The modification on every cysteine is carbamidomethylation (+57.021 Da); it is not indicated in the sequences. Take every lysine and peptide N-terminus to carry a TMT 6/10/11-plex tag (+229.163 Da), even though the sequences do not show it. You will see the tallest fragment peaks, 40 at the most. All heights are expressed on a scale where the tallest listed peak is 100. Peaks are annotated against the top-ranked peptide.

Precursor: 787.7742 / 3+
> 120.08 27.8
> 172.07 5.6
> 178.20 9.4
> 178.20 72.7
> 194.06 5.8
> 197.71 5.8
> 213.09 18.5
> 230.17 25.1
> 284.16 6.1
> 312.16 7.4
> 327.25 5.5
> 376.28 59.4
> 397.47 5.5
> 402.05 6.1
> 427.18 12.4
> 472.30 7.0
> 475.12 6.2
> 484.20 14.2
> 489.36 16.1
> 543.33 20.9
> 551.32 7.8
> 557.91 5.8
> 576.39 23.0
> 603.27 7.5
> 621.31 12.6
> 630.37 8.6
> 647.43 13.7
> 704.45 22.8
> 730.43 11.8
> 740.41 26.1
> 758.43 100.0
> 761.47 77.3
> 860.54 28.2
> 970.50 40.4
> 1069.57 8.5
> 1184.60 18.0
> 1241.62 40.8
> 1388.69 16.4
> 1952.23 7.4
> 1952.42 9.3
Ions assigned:
ion	m/z
y1	376.28
y2	489.36
y3	576.39
y4	647.43
y5	704.45
y6	761.47
y7	860.54
b2	472.30
b3	543.33
b4	630.37
b5	758.43
b7	970.50
b8	1069.57
b9	1184.60
b10	1241.62
b11	1388.69
b5-H2O	740.41
a5	730.43
PD internal	213.09
PDV internal	312.16
PDVD internal	427.18
PDVDG internal	484.20
imm(F)	120.08
cleaved tag	230.17
Proposed peptide: ELASQPDVDGFLVGGASLK - 0.99
Modifications: only the fixed ones; Elemental formula: C100[13C]8H175N23[15N]2O33; Precursor mass error: +0.6 ppm; Intensity explained: 78%; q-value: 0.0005; Taxon: Mus musculus; Order taken from the database: E1-L2, P6-D7

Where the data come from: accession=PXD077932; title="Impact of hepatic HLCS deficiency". Derived from Mus musculus. Recorded for this sample: run type: fraction series; material: liver; genotype: Hlcs floxed; time: 24 h fasted; tmt mix: eGFP-injected control and iCre-injected Hlcs liver knockout; fraction: 4. Cleaved with trypsin. Which instrument and fragmentation? Orbitrap Fusion Lumos and HCD.